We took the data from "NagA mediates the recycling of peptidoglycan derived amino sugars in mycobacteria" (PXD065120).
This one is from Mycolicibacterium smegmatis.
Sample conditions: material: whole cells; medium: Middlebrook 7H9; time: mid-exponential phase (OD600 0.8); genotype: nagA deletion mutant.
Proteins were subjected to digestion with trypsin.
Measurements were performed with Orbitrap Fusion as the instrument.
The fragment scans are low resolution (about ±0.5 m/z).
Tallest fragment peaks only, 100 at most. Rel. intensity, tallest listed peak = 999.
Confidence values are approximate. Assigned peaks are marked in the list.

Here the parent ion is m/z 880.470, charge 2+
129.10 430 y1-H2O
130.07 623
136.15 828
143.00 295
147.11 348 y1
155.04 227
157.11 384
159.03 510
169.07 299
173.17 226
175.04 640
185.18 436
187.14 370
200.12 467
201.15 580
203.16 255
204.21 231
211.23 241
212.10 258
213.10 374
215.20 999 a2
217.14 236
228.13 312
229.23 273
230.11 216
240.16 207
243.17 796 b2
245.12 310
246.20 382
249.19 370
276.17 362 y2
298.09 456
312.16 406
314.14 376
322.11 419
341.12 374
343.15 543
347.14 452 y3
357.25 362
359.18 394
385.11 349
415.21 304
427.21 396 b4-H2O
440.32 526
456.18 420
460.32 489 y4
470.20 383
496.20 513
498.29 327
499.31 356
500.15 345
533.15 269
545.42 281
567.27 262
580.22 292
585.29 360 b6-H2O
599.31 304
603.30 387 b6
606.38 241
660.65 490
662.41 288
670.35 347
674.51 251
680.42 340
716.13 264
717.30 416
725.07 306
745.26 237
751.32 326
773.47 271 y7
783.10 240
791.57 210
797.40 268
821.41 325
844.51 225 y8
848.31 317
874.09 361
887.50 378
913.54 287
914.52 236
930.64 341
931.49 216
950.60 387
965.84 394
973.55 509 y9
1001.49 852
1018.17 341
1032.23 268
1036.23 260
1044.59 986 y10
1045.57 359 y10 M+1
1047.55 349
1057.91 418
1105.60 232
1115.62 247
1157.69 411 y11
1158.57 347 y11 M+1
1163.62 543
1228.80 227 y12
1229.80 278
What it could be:
1. IEDSSALAEALTVLAEK, probability 99%
Mods: none
Intensity explained: 22%
Bond coverage: 11 of 16
Observed mass: 1758.925 Da